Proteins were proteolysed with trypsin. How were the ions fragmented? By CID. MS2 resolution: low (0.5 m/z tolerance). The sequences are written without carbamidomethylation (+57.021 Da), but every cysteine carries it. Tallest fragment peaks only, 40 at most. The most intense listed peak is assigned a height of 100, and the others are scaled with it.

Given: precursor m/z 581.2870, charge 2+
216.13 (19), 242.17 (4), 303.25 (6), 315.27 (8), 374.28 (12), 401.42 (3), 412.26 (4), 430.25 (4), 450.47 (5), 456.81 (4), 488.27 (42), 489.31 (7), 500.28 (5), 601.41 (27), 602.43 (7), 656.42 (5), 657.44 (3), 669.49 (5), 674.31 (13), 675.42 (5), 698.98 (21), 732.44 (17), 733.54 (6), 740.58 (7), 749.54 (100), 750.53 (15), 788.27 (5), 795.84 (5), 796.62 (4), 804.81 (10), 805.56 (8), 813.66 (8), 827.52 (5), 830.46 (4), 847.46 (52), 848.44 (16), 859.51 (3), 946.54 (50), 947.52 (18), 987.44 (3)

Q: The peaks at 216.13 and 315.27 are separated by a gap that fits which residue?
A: The spacing of 99.14 matches valine (V), whose residue mass is 99.07.

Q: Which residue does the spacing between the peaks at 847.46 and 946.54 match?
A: A gap of 99.08 fits valine (V), residue mass 99.07.

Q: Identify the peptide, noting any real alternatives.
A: SQVDMLNAQR
Assignment confidence: 99%

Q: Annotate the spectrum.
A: 216.13 is b2; 303.25 is y2; 315.27 is b3; 374.28 is y3; 412.26 is b4-H2O; 430.25 is b4; 488.27 is y4; 489.31 is y4 M+1; 601.41 is y5; 602.43 is y5 M+1; 656.42 is b6-H2O; 674.31 is b6; 675.42 is b6 M+1; 732.44 is y6; 733.54 is y6 M+1; 788.27 is b7; 830.46 is y7-NH3; 847.46 is y7; 848.44 is y7 M+1; 859.51 is b8; 946.54 is y8; 947.52 is y8 M+1; 987.44 is b9

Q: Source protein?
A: FHA domain-containing protein (B9G79_15955, A0A1Z3NBW1, Bdellovibrio bacteriovorus), residues 485 to 494.

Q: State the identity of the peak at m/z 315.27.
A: m/z 315.27: b3, the first 3 residues (SQV), charge 1+.

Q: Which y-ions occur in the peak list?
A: y2, y3, y4, y5, y6, y7 and y8.

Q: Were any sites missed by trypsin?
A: It has none.